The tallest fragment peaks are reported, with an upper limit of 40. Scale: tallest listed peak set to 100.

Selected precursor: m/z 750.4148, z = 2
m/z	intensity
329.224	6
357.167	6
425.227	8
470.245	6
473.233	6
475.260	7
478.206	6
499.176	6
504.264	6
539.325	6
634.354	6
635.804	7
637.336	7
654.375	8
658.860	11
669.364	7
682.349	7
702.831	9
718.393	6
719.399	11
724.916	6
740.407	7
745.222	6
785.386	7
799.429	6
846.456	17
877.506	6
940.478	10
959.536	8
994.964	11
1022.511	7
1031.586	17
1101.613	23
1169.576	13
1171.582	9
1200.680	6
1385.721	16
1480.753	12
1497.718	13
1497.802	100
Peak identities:
- 504.264: y4
- 654.375: b7
- 718.393: y5
- 846.456: y6
- 959.536: y7
- 1101.613: y9
- 1200.680: y10
Peptide call: ALDVAALQK(hib)ELDK
Match probability: 85%
Other possibilities: none found
Modified residues: hydroxyisobutyrylation on K9
Monoisotopic mass: 1498.8243 Da
Intensity explained: 17%
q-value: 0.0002
From protein: Transmembrane protein 214 (Tmem214, Q8BM55)
Protein's organism: Mus musculus
Observed mass: 1498.815 Da
Order not shown by the fragments: A1-D3, E10-K13

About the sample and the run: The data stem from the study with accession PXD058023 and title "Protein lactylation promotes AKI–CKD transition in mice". The sample was taken from Mus musculus. Experimental condition: material: kidney. The digesting enzyme was trypsin. The mass spectrometer used for acquisition was timsTOF Pro. Fragment m/z values are singly charged equivalents where a charge could be assigned, and as recorded otherwise.